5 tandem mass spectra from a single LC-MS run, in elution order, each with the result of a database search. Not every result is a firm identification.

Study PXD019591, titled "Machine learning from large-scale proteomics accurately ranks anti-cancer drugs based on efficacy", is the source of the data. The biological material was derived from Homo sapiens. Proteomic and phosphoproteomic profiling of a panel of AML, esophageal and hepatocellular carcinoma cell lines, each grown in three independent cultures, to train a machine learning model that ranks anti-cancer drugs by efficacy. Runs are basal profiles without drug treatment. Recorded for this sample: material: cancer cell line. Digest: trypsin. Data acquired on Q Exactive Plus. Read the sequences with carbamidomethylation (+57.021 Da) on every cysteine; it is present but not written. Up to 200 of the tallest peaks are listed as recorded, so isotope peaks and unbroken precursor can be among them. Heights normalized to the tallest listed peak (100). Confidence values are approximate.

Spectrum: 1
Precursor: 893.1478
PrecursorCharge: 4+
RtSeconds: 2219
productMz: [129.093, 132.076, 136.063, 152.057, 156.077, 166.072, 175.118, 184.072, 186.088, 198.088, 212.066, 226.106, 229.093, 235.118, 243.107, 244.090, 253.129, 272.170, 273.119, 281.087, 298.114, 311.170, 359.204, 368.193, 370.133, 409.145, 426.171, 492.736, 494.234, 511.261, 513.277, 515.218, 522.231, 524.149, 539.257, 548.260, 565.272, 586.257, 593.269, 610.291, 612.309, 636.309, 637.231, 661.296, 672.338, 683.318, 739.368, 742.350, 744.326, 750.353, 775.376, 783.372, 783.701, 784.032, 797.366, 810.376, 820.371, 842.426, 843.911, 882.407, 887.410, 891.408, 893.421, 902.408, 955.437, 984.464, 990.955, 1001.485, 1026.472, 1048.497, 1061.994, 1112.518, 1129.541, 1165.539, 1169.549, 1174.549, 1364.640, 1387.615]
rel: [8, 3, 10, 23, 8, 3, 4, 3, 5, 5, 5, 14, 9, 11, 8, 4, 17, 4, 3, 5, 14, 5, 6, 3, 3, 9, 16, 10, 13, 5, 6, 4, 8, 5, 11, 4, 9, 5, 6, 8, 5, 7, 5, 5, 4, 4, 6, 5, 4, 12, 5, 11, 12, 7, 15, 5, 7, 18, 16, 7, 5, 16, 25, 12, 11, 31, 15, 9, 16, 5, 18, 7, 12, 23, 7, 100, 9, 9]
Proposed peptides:
* NNS[Phospho]QIASGQNQPQAAAGSHQLSMGQPHNAAGPSPH - near certain, 99%
Monoisotopic mass: 3568.5652 Da | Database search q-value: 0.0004 | Precursor neutral mass: 3568.562 Da | Cleavage: one end was not made by the enzyme
Matched peaks: 156.077 -> y(1); 186.088 -> GQ internal; 212.066 -> b(2)-NH3; 229.093 -> b(2); 235.118 -> y(2)-H2O; 243.107 -> QN internal; 253.129 -> y(2); 273.119 -> SGQ internal; 298.114 -> b(3)-H3PO4; 368.193 -> PQAA internal; 409.145 -> S[Phospho]QI internal; 426.171 -> b(4)-H3PO4; 492.736 -> y(10)(2+); 494.234 -> y(5); 524.149 -> b(4); 539.257 -> b(5)-H3PO4; 548.260 -> PHNAAG internal; 565.272 -> y(6); 610.291 -> b(6)-H3PO4; 636.309 -> y(7); 637.231 -> b(5); 750.353 -> y(8); 783.372 -> y(24)(3+); 783.701 -> y(24)(3+) iso1; 784.032 -> y(24)(3+) iso2; 882.407 -> b(9)-H3PO4; 887.410 -> y(9); 955.437 -> y(19)(2+); 984.464 -> y(10); 990.955 -> y(20)(2+); 1026.472 -> y(21)(2+); 1061.994 -> y(22)(2+); 1112.518 -> y(11); 1165.539 -> y(24)-H2O(2+); 1169.549 -> y(12); 1174.549 -> y(24)(2+); 1387.615 -> y(14)

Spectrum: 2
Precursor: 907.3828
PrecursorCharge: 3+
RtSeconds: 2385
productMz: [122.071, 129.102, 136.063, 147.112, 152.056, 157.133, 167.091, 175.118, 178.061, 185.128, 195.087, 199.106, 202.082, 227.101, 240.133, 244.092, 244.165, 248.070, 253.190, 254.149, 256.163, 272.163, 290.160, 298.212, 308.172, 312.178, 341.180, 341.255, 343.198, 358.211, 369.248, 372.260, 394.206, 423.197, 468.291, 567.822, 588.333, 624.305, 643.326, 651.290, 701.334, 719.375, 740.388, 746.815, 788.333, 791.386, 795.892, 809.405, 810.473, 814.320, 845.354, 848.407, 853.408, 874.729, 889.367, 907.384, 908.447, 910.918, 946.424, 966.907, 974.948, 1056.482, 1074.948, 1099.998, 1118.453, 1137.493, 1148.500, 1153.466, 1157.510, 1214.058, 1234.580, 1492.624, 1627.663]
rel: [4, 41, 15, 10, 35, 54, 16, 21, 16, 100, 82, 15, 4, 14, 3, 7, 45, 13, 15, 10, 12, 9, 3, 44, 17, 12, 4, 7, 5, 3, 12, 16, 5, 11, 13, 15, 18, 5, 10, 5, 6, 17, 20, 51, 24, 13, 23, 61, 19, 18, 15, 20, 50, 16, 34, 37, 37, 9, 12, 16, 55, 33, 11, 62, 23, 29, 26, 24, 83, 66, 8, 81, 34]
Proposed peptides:
* LALASSENSSST[Phospho]PEECEEMSEKPK - likely, 70%
* LALASS[Phospho]ENSSSTPEECEEMSEKPK - long shot, 5%
* LALAS[Phospho]SENSSSTPEECEEMSEKPK - long shot, 5%
* LALASSENSS[Phospho]STPEECEEMSEKPK - long shot, 5%
These differ only in where the modification sits.
Precursor neutral mass: 2719.127 Da
Matched peaks (top candidate): 129.102 -> y(1)-H2O; 147.112 -> y(1); 157.133 -> a(2); 185.128 -> b(2); 244.165 -> y(2); 256.163 -> ALA internal; 298.212 -> b(3); 341.255 -> a(4); 343.198 -> ALAS internal; 369.248 -> b(4); 372.260 -> y(3); 588.333 -> y(5); 719.375 -> y(6); 746.815 -> y(12)(2+); 788.333 -> y(13)-H3PO4(2+); 907.384 -> prec(3+); 1137.493 -> y(9); 1492.624 -> y(12)

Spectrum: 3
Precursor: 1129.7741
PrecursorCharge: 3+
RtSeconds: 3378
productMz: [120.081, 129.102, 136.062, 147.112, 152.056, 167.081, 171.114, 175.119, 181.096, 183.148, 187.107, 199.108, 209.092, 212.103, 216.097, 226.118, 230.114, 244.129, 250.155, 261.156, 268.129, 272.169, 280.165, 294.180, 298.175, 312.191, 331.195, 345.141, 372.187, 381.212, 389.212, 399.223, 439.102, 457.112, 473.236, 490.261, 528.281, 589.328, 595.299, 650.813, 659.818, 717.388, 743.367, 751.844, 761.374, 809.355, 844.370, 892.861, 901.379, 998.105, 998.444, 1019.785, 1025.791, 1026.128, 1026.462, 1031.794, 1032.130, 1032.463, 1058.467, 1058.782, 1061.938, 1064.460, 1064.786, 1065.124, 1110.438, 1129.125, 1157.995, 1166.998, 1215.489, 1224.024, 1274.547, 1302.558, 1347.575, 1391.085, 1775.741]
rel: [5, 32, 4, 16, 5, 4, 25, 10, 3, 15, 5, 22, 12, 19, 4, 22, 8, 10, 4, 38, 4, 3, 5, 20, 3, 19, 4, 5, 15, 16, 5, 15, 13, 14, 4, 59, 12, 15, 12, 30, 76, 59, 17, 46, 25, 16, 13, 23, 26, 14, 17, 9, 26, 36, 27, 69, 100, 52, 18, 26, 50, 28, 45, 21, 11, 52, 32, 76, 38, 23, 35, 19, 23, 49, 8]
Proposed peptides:
* TPLSFTNPLHS[Phospho]DDS[Phospho]DS[Phospho]DERNSDGAVTQNK - likely, 70%
* TPLSFTNPLHS[Phospho]DDS[Phospho]DSDERNS[Phospho]DGAVTQNK - long shot, 20%
These differ only in where the modification sits.
Precursor neutral mass: 3386.300 Da
Matched peaks (top candidate): 120.081 -> immonium F; 129.102 -> y(1)-H2O; 147.112 -> y(1); 171.114 -> a(2); 181.096 -> b(2)-H2O; 199.108 -> b(2); 212.103 -> NP internal; 216.097 -> TN internal; 230.114 -> TQ internal; 244.129 -> y(2)-NH3; 261.156 -> y(2); 280.165 -> PLS-H2O internal; 294.180 -> b(3)-H2O; 298.175 -> PLS internal; 312.191 -> b(3); 372.187 -> y(3)-NH3; 381.212 -> b(4)-H2O; 389.212 -> y(3); 399.223 -> b(4); 473.236 -> y(4)-NH3; 490.261 -> y(4); 528.281 -> b(5)-H2O; 589.328 -> y(5); 595.299 -> y(11)(2+); 650.813 -> y(12)-H2O(2+); 659.818 -> y(12)(2+); 717.388 -> y(7); 743.367 -> b(7)-H2O; 751.844 -> y(14)-H3PO4(2+); 761.374 -> b(7); 809.355 -> y(15)-H3PO4(2+); 892.861 -> y(16)-H3PO4(2+)

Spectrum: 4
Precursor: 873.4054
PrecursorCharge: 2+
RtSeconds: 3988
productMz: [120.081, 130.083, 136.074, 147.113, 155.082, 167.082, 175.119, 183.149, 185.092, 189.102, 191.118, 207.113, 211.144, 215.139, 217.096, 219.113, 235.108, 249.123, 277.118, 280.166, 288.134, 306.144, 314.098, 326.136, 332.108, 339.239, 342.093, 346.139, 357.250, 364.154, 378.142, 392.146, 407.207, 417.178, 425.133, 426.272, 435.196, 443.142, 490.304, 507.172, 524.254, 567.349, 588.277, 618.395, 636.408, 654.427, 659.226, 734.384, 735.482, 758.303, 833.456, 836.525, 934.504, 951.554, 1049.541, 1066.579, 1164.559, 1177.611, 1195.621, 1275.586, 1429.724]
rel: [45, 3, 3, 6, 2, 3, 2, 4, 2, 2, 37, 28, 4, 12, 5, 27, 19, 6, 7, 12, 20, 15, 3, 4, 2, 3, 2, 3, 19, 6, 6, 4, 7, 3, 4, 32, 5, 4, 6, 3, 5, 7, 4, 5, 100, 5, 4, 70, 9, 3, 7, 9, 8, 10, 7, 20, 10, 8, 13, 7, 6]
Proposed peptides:
* AFSFEDDTVPLS[Phospho]PLK - near certain, 99%
Monoisotopic mass: 1744.7961 Da | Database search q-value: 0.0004 | Precursor neutral mass: 1744.796 Da | Cleavage: one end was not made by the enzyme
Matched peaks: 120.081 -> immonium F; 147.113 -> y(1); 183.149 -> PL-CO internal; 191.118 -> a(2); 207.113 -> FS-CO internal; 211.144 -> PL internal; 217.096 -> FS-H2O internal; 219.113 -> b(2); 235.108 -> FS internal; 249.123 -> FE-CO internal; 277.118 -> FE internal; 288.134 -> b(3)-H2O; 306.144 -> b(3); 314.098 -> DDT-H2O internal; 332.108 -> DDT internal; 339.239 -> y(3)-H2O; 346.139 -> SFE-H2O internal; 357.250 -> y(3); 364.154 -> SFE internal; 378.142 -> PLS[Phospho] internal; 392.146 -> FED internal; 426.272 -> y(4)-H3PO4; 507.172 -> FEDD internal; 524.254 -> y(4); 588.277 -> PLS[Phospho]PL internal; 636.408 -> y(6)-H3PO4; 734.384 -> y(6); 735.482 -> y(7)-H3PO4; 833.456 -> y(7); 836.525 -> y(8)-H3PO4; 934.504 -> y(8); 951.554 -> y(9)-H3PO4; 1049.541 -> y(9); 1066.579 -> y(10)-H3PO4; 1164.559 -> y(10); 1195.621 -> y(11)-H3PO4; 1275.586 -> y(11)-H2O; 1429.724 -> y(13)-H3PO4

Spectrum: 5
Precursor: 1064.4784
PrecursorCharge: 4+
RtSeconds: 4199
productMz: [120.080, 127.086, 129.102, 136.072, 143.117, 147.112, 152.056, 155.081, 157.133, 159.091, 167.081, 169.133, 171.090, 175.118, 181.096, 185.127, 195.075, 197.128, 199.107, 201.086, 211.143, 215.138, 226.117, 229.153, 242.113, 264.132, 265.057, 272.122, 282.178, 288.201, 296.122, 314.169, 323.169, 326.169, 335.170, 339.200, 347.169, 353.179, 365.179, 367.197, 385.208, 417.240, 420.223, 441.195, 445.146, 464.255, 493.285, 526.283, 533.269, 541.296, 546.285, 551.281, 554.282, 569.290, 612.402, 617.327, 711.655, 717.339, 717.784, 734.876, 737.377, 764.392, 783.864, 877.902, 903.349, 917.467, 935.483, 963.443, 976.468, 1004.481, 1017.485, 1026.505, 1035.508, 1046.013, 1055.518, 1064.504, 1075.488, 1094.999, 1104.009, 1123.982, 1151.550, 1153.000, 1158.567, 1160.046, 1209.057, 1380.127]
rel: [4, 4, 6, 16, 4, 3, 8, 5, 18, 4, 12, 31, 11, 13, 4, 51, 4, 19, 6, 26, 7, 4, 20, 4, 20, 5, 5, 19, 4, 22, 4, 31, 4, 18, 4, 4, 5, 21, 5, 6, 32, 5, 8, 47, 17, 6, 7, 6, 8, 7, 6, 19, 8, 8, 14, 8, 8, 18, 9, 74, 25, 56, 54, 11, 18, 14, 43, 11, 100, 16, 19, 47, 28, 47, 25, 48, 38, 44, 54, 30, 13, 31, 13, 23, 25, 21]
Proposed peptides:
* LAEAPSPAPTPSPT[Phospho]PVEDLGPQTS[Phospho]TSPGRLS[Phospho]PDFAEELR - long shot, 35%
* LAEAPSPAPTPS[Phospho]PTPVEDLGPQTS[Phospho]TSPGRLS[Phospho]PDFAEELR - long shot, 15%
* LAEAPSPAPTPSPT[Phospho]PVEDLGPQT[Phospho]STSPGRLS[Phospho]PDFAEELR - long shot, 15%
* LAEAPSPAPTPS[Phospho]PTPVEDLGPQT[Phospho]STSPGRLS[Phospho]PDFAEELR - long shot, 5%
* something unlisted - long shot, 30%
These differ only in where the modification sits.
Precursor neutral mass: 4253.884 Da
Matched peaks (top candidate): 120.080 -> immonium F; 127.086 -> GP-CO internal; 155.081 -> GP internal; 157.133 -> a(2); 169.133 -> PV-CO internal; 175.118 -> y(1); 181.096 -> PT-H2O internal; 185.127 -> b(2); 197.128 -> PV internal; 199.107 -> PT internal; 201.086 -> AE internal; 226.117 -> PQ internal; 242.113 -> SPG internal; 265.057 -> S[Phospho]P internal; 272.122 -> AEA internal; 288.201 -> y(2); 314.169 -> b(3); 326.169 -> PVE internal; 353.179 -> APSP internal; 367.197 -> b(4)-H2O; 385.208 -> b(4); 417.240 -> y(3); 441.195 -> PVED internal; 464.255 -> b(5)-H2O; 541.296 -> a(6); 546.285 -> y(4); 551.281 -> b(6)-H2O; 554.282 -> PVEDL internal; 569.290 -> b(6); 617.327 -> y(5); 734.876 -> y(13)-H3PO4(2+); 737.377 -> b(8); 764.392 -> y(6); 783.864 -> y(13)(2+); 877.902 -> y(15)(2+); 917.467 -> b(10)-H2O; 935.483 -> b(10); 976.468 -> y(8); 1075.488 -> y(19)-H3PO4(2+); 1104.009 -> y(20)-H3PO4(2+); 1153.000 -> y(20)(2+); 1158.567 -> y(10)-H3PO4